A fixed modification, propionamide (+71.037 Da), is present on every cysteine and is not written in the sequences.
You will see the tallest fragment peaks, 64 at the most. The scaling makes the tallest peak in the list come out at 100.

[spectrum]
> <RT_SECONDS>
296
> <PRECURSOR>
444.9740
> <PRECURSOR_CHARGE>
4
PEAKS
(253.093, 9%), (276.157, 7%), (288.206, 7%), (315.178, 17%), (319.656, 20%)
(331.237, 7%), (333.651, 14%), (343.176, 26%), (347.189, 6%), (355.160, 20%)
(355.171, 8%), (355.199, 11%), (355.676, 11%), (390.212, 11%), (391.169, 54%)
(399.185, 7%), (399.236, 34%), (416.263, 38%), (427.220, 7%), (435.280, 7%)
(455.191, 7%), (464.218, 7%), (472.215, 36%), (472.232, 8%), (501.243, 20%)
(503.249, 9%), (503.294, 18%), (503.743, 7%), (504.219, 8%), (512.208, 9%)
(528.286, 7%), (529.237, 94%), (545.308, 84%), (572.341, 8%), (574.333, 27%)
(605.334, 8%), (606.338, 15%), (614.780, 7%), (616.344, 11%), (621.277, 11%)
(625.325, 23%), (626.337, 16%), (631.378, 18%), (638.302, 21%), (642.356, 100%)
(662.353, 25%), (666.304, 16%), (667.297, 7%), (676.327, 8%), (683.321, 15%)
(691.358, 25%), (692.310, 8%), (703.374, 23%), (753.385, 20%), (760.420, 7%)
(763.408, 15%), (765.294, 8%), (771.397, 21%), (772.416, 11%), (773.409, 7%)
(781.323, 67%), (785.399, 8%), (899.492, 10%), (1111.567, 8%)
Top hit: RGEEGHDPKEPEQLR
Estimated probability: 99%
Also possible: none found
Modified residues: none
Calculated mass: 1775.8551 Da
Precursor error: +6.6 ppm
Explained intensity: 64%
Bonds covered: 11 of 14
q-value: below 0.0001
Protein: Heterogeneous nuclear ribonucleoprotein A3 (HNRNPA3, P51991)
Protein positions: 21-35
Residues the ladder does not order: R1-E3, L14-R15
Fragment matches: [(288.206, "y2"), (416.263, "y3"), (545.308, "y4"), (642.356, "y5"), (771.397, "y6"), (899.492, "y7"), (1111.567, "y9"), (343.176, "b3"), (472.215, "b4"), (529.237, "b5"), (666.304, "b6"), (333.651, "b6^2"), (781.323, "b7"), (391.169, "b7^2"), (503.743, "b9^2"), (399.236, "y3-NH3"), (528.286, "y4-NH3"), (625.325, "y5-NH3"), (753.385, "y6-H2O"), (455.191, "b4-NH3"), (512.208, "b5-NH3"), (315.178, "a3"), (501.243, "a5"), (638.302, "a6"), (253.093, "HD internal"), (355.160, "PEQ internal"), (355.199, "PKE internal")]

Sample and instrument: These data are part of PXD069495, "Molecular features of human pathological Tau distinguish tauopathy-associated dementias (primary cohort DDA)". The sample was obtained from Homo sapiens. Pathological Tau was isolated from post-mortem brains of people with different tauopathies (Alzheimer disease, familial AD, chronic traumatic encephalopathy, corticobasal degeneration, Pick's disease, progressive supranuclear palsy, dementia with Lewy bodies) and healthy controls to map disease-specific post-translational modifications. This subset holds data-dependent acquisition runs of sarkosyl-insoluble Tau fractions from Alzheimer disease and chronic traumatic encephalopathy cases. Sample conditions: material: cerebral cortex; clinical group: chronic traumatic encephalopathy; extract: sarkosyl-insoluble fraction. Digestion was done with trypsin. Acquired on timsTOF Pro.